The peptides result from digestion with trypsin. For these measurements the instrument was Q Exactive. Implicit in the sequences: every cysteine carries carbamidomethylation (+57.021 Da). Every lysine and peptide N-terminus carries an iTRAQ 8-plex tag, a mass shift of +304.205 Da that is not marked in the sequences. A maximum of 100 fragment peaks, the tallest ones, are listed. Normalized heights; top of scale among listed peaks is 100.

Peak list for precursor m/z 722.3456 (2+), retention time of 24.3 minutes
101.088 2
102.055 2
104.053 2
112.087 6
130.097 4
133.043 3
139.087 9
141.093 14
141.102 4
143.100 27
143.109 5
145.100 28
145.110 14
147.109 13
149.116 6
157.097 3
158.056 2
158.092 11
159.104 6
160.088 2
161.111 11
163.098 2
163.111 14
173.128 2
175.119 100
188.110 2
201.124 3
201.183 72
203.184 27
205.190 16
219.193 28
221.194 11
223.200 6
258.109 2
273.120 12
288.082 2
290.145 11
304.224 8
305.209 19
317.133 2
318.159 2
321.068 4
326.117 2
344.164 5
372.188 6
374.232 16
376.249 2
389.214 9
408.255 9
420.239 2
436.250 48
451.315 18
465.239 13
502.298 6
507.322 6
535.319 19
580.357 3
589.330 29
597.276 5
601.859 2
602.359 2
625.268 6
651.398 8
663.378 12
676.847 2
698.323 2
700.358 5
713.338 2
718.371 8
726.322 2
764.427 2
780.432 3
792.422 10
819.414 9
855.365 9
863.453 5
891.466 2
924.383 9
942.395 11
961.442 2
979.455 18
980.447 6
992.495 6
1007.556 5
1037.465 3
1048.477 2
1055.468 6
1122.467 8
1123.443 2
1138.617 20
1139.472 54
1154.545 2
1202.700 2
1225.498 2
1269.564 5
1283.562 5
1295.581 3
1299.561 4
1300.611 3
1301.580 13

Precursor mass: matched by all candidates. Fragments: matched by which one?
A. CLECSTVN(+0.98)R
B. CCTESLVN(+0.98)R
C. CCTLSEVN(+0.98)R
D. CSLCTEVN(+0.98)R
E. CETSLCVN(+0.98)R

The answer is CCTESLVN(+0.98)R, option B. b and y ions matched in the spectrum: 8 for A, 16 for B, 12 for C, 8 for D and 8 for E.

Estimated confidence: 99%
Matched peaks: 102.06 immonium E | 112.09 immonium R-NH3 | 133.04 immonium C(cam) | 158.09 y1-NH3 | 175.12 y1 | 273.12 y2-NH3 | 290.15 y2 | 372.19 y3-NH3 | 389.21 y3 | 465.24 b1 | 502.30 y4 | 589.33 y5 | 597.28 a2 | 625.27 b2 | 698.32 a3 | 700.36 y6-H2O | 713.34 precursor-H2O 2+ | 718.37 y6 | 726.32 b3 | 819.41 y7 | 855.37 b4 | 924.38 b5-H2O | 942.40 b5 | 961.44 y8-H2O | 979.46 y8 | 1037.47 b6-H2O | 1055.47 b6 | 1154.55 b7 | 1269.56 b8